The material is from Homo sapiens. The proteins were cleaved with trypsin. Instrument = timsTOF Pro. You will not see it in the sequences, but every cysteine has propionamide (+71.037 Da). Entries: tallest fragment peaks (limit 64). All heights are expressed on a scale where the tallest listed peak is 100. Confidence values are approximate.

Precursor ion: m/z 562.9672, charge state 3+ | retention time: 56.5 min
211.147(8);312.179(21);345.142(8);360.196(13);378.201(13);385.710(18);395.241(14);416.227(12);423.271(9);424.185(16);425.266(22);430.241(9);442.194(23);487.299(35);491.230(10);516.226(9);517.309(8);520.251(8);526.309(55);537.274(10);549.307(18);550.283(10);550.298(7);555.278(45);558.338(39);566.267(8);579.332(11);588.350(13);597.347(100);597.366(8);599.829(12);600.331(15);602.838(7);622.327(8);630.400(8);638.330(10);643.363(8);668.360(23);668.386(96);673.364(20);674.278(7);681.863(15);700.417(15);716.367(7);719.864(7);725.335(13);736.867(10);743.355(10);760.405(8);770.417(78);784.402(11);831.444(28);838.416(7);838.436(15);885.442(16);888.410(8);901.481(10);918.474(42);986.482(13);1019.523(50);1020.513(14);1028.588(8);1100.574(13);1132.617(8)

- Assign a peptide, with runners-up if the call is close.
  LPDTQITSYAATLHR
Probability correct: 99%
Not ruled out: nothing close

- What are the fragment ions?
  211.147: b2
312.179: y2
345.142: internal-DTQ
416.227: y7++
425.266: y3
442.194: internal-PDTQ
526.309: y4
537.274: b5-H2O
555.278: b5
579.332: y5-H2O
597.347: y5
622.327: y11-NH3++
668.360: b6
668.386: y6
831.444: y7
838.436: b8-H2O
918.474: y8
1019.523: b9
1132.617: y10